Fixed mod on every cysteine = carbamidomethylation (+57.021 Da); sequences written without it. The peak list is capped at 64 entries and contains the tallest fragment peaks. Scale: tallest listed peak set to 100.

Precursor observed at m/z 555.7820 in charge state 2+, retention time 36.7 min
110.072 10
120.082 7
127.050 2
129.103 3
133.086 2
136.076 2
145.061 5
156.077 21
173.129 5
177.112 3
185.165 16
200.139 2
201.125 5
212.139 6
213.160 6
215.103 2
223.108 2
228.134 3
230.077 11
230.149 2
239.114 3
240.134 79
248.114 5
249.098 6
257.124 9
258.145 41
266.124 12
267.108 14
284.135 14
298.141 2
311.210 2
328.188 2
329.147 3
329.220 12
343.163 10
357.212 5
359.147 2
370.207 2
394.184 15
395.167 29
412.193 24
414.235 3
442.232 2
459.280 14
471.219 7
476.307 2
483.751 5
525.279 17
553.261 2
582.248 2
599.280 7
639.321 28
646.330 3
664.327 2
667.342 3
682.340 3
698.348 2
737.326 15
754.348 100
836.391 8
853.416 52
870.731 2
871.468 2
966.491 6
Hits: {"GSLVDNIQQH": "99%"}
Chemical formula: C46H75N15O17
Monoisotopic mass: 1109.5465 Da
Share of listed intensity explained: 87%
Bonds covered: 8 of 9
Protein: Acidic fibroblast growth factor intracellular-binding protein (FIBP, O43427)
Residues: 153-162
Organism: Homo sapiens
Observed mass: 1109.549 Da
Order taken from the database: G1-S2
Peak labels: 754.348 (y6), 240.134 (b3-H2O), 853.416 (y7), 258.145 (b3), 395.167 (y3-NH3), 639.321 (y5), 412.193 (y3), 156.077 (y1), 525.279 (y4), 185.165 (int(LV-CO)), 394.184 (y3-H2O), 737.326 (y6-NH3), 284.135 (y2), 267.108 (y2-NH3), 329.220 (a4), 266.124 (y2-H2O), 230.077 (int(DN)), 110.072 (imm. H), 343.163 (int(DNI)), 257.124 (int(QQ)), 836.391 (y7-NH3), 471.219 (int(DNIQ)), 213.160 (int(LV)), 966.491 (y8), 173.129 (int(SL-CO)), 483.751 (y8++), 145.061 (b2), 357.212 (b4), 201.125 (int(SL)), 228.134 (int(NI)), 329.147 (int(VDN)), 682.340 (b7-NH3), 442.232 (int(LVDN)), 215.103 (int(VD)), 328.188 (int(LVD)), 230.149 (a3), 127.050 (b2-H2O), 370.207 (int(IQQ)), 200.139 (int(NI-CO))

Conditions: The sample originates from Homo sapiens. Fragmentation was carried out by HCD.